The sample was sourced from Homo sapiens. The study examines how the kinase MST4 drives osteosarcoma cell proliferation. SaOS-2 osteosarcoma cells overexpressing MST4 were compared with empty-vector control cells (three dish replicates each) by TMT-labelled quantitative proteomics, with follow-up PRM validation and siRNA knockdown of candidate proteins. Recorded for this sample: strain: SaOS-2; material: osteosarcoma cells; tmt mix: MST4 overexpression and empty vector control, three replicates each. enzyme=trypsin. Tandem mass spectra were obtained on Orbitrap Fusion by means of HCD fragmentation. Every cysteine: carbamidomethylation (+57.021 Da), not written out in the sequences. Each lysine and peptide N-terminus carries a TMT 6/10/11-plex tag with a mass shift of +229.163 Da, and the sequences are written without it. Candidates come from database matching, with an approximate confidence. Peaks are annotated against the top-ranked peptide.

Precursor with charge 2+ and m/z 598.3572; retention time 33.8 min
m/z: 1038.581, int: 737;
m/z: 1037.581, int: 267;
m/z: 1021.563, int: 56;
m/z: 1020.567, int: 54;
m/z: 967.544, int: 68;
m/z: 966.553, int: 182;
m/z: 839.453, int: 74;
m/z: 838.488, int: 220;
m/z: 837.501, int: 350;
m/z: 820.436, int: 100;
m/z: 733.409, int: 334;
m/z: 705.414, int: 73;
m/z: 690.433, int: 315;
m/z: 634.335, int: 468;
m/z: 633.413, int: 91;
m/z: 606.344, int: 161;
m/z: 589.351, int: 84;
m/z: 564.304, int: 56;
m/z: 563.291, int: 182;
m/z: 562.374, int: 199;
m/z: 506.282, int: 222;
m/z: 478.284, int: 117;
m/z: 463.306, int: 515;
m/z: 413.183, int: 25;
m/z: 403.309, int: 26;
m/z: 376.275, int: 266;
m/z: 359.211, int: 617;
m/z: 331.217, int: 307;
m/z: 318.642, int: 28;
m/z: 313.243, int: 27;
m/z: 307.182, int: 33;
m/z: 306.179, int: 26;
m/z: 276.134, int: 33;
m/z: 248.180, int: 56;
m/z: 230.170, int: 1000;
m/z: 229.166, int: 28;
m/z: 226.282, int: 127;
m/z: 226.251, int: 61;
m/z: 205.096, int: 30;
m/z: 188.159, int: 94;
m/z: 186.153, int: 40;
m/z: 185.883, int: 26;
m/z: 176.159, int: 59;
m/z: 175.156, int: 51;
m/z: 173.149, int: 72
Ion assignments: 205.096 = internal FG, 230.170 = whole tag, 276.134 = internal FGA, 331.217 = a(1), 359.211 = b(1), 376.275 = y(1), 463.306 = y(2), 478.284 = a(2), 506.282 = b(2), 562.374 = y(3), 589.351 = precursor-18^2+, 606.344 = a(4), 633.413 = y(4), 634.335 = b(4), 690.433 = y(5), 705.414 = a(5), 733.409 = b(5), 820.436 = b(6), 837.501 = y(6)
Top hit: EFGAVSK
Probability correct: 99%
Next best: none in contention
Monoisotopic mass: 1194.7014 Da; Explained intensity: 66%; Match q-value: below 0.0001; Source protein: U3 small nucleolar RNA-associated protein 15 homolog (UTP15, Q8TED0); Taxon: Homo sapiens; Order not fixed by the main ion series: none